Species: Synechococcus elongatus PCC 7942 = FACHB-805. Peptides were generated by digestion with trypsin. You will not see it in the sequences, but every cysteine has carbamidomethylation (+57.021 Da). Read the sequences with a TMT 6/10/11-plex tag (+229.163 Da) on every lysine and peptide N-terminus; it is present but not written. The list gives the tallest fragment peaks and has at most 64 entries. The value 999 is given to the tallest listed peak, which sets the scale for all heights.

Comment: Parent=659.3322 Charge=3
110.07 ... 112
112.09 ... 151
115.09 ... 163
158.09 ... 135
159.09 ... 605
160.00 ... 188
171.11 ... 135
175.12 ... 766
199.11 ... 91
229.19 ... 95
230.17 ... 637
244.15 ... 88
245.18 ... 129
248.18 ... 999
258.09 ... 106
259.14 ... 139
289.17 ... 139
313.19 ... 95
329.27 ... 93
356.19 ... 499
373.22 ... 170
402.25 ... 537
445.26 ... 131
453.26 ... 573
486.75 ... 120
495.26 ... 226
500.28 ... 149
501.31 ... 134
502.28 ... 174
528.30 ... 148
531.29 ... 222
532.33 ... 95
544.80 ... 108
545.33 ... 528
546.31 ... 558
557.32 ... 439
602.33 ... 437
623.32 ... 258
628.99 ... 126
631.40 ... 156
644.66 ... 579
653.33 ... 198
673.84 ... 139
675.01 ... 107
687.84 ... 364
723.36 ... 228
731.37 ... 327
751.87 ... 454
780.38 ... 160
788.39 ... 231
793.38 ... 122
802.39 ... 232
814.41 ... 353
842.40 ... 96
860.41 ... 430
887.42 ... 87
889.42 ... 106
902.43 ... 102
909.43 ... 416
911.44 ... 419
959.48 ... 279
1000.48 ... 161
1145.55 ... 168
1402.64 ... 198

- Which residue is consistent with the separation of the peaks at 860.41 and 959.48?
  Taking the difference yields 99.07, in agreement with valine (V), residue mass 99.07.

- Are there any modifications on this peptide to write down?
  No modification to report.

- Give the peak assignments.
  - 175.12: y1 +R
- 373.22: y3 +PT
- 531.29: y5 +GT
- 602.33: y6 +A
- 731.37: y7 +E
- 860.41: y8 +E
- 959.48: y9 +V
- 1145.55: y10 +W
- 1402.64: y12 +PC
- 623.32: b8 2+
- 687.84: b9 2+ +E
- 723.36: b10 2+ +A
- 751.87: b11 2+ +G
- 802.39: b12 2+ +T
- 158.09: y1-NH3
- 259.14: y2-NH3
- 356.19: y3-NH3
- 842.40: y8-H2O
- 557.32: b3-NH3
- 814.41: b5-NH3
- 1000.48: b6-NH3
- 793.38: b12-H2O 2+
- 653.33: parent-H2O 3+
- 171.11: int TP-CO
- 199.11: int TP
- 258.09: int PC
- 112.09: R-NH3 immonium
- 159.09: W immonium
- 230.17: cleaved tag

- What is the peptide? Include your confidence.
  STRPCWVEEAGTPTR 99%

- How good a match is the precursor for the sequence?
  Theoretical m/z 659.3334; mass error -1.9 ppm.

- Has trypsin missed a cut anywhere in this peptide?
  The peptide contains none.

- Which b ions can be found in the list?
  b8, b9, b10, b11 and b12.

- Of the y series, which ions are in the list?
  y1, y3, y5, y6, y7, y8, y9, y10 and y12.